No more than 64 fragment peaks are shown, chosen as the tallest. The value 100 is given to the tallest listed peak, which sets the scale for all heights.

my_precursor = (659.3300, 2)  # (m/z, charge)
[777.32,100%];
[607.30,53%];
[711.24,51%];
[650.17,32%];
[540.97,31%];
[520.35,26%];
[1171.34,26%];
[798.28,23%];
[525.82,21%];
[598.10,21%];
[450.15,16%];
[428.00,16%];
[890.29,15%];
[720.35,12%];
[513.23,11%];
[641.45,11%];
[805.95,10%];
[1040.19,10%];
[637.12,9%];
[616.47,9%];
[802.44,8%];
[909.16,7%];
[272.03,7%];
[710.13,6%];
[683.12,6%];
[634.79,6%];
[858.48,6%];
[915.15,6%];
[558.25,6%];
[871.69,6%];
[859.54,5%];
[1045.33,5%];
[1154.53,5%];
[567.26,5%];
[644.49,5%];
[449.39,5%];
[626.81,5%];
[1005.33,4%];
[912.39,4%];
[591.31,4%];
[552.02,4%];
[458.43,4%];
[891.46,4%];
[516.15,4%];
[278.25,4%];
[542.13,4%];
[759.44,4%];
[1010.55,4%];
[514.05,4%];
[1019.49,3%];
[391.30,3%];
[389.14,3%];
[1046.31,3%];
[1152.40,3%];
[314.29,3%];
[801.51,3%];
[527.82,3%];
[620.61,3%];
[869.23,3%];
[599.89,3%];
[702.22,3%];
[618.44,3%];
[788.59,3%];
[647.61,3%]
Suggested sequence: [Gln->pyro-Glu]-QGVC[Carbamidomethyl]IGLSEIMK (0.99)
Calculated mass: 1316.6468 Da | Precursor mass error: -1.1 ppm | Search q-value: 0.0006 | Protein: Stalled ribosome sensor GCN1 (Gcn1, E9PVA8) | Position in protein: 1981-1992 | Species: Mus musculus | Order not shown by the fragments: Q1-V3
Ion assignments: 389.14 is y7^2, 391.30 is y3, 428.00 is b4, 513.23 is a5, 520.35 is y4, 525.82 is y9^2, 540.97 is b5, 542.13 is b5 isotope, 598.10 is b6, 607.30 is y5, 650.17 is precursor-18^2, 702.22 is y6-18, 711.24 is b7, 720.35 is y6, 777.32 is y7, 798.28 is b8, 890.29 is y8, 891.46 is y8 isotope, 909.16 is b9-18, 1040.19 is b10, 1154.53 is b11-17, 1171.34 is b11

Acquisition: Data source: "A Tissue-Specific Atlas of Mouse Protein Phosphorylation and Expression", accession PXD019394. The sample was taken from Mus musculus. Experimental condition: run type: fraction series; material: testis; extract: phosphopeptides, SCX-IMAC enrichment; fraction: 7. The sample was digested using trypsin. Spectra from LTQ Orbitrap, fragmentation method CID. Fragments were measured at unit resolution, so match them within 0.5 m/z.